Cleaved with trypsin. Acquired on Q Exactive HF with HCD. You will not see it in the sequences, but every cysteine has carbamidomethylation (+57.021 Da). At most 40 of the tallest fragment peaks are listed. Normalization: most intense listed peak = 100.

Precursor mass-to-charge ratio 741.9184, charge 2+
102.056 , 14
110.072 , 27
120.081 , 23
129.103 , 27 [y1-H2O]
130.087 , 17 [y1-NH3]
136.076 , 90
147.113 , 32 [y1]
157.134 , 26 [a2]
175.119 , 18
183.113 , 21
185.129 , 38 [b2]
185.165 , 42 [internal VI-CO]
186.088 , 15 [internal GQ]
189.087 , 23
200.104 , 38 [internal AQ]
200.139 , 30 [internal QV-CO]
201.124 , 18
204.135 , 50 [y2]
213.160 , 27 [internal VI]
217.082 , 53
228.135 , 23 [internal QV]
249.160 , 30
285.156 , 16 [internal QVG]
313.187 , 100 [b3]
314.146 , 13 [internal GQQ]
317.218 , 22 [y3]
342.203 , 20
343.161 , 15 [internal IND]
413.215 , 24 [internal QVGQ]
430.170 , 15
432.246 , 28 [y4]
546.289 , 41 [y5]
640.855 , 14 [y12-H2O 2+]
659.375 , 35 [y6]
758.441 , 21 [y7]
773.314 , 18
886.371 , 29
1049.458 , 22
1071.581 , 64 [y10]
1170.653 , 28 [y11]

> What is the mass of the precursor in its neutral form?
M = (m/z − 1.00728) × 2 = 1481.822 Da.

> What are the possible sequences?
IAQVGQQVINDIGK - 99%

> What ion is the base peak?
The ion b3 accounts for m/z 313.187: the first 3 residues (IAQ), charge 1+.

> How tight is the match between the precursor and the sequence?
The deviation from the calculated m/z of 741.9174 is +1.4 ppm.

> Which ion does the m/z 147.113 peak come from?
The signal at m/z 147.113 corresponds to y1, namely the last residue (K), charge 1+.